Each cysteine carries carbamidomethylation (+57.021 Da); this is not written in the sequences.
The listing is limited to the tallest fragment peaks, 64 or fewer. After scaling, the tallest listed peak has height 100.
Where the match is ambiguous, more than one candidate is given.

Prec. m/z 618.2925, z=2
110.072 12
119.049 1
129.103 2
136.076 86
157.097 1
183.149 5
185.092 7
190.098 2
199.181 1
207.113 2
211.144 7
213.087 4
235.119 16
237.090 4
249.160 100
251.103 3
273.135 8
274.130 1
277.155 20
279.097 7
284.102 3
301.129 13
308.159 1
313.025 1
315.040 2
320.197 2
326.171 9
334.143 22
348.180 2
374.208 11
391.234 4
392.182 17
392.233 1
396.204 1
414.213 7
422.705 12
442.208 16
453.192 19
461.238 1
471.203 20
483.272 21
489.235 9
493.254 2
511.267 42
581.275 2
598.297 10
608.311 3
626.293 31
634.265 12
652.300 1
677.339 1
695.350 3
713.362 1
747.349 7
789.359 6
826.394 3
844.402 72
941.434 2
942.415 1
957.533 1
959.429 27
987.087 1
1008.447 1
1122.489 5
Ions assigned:
mz,ion
237.090,y2 +SM
334.143,y3 +P
471.203,y4 +H
634.265,y5 +Y
747.349,y6 +L
844.402,y7 +P
422.705,y7++
959.429,y8 +D
1122.489,y9 +Y
277.155,b2 +LY
392.182,b3 +D
489.235,b4 +P
453.192,y4-H2O
826.394,y7-H2O
249.160,a2
461.238,a4
157.097,internal-PS-CO
183.149,internal-PL-CO
185.092,internal-PS
211.144,internal-PL
213.087,internal-DP
235.119,internal-HP
251.103,internal-YD-CO
273.135,internal-YH-CO
279.097,internal-YD
301.129,internal-YH
326.171,internal-DPL
374.208,internal-PLY
414.213,internal-LYH
511.267,internal-PLYH
695.350,internal-PLYHPS
110.072,immonium H
136.076,immonium Y
Peptide matches:
  LYDPLYHPSM (confidence 99%)
Modified residues: none
Chemical formula: C58H82N12O16S
Monoisotopic mass: 1234.5692 Da
Precursor error: +1.0 ppm
Share of listed intensity explained: 82%
From protein: Kallikrein-4 (KLK4, Q9Y5K2)
Position in protein: 181-190
Protein's organism: Homo sapiens
Neutral mass: 1234.570 Da
Stretches of unproven order: S9-M10

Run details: Species sampled: Homo sapiens. The technique used to fragment the peptides was HCD.